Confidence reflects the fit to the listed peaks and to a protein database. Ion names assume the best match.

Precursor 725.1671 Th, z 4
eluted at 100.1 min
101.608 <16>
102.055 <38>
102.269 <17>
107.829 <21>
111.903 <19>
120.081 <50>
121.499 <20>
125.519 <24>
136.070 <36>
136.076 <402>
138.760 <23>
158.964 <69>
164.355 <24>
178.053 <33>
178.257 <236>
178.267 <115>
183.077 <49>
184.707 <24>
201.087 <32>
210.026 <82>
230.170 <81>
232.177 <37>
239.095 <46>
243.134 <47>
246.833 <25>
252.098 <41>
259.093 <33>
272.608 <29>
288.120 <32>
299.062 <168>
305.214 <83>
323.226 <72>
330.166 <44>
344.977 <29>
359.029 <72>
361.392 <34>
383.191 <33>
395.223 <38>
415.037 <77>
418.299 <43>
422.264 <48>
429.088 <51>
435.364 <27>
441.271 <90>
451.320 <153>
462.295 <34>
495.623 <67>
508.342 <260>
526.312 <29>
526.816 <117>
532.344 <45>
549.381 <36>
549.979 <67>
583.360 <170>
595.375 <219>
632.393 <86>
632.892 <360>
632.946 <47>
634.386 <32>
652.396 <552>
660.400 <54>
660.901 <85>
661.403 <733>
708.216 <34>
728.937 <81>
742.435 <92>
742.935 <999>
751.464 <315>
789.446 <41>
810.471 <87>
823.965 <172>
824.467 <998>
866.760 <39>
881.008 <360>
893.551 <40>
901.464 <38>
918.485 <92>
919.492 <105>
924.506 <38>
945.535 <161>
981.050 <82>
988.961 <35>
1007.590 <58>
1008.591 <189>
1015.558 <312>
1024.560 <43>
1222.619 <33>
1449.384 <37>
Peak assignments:
immonium E 102.055
immonium Y 136.076
internal EA-H2O 183.077
internal EA 201.087
internal EL 243.134
internal EAS 288.120
tag ion 305.214
y1 451.320
b3^2+ 462.295
y2 508.342
b4^2+ 526.816
b5^2+ 583.360
y3 595.375
b6^2+ 632.892
y4-H2O 634.386
y4 652.396
b7^2+ 661.403
b8^2+ 742.935
y5 751.464
b9^2+ 824.467
b10^2+ 881.008
b11^2+ 945.535
b12^2+ 981.050
b13-H2O^2+ 1015.558
b13^2+ 1024.560
Putative IDs:
1. (tmtpro)-DAK(tmtpro)ELVGYYIEASVVGSGK(tmtpro) [0.99]
Modified residues: a TMTpro tag on the N-terminus, a TMTpro tag on K3 and a TMTpro tag on K19
Chemical formula: C113[13C]21H216N24[15N]6O39
Error: +0.9 ppm
Intensity explained: 64%
Cleavages seen: 16 of 18
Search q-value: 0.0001
Taxon: Mus musculus

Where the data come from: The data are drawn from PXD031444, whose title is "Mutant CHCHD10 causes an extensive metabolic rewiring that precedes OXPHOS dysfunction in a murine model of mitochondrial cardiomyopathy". Derived from Mus musculus. The enzyme used for digestion was trypsin. The fragmentation method was HCD, and the measurements were made on Orbitrap Fusion Lumos.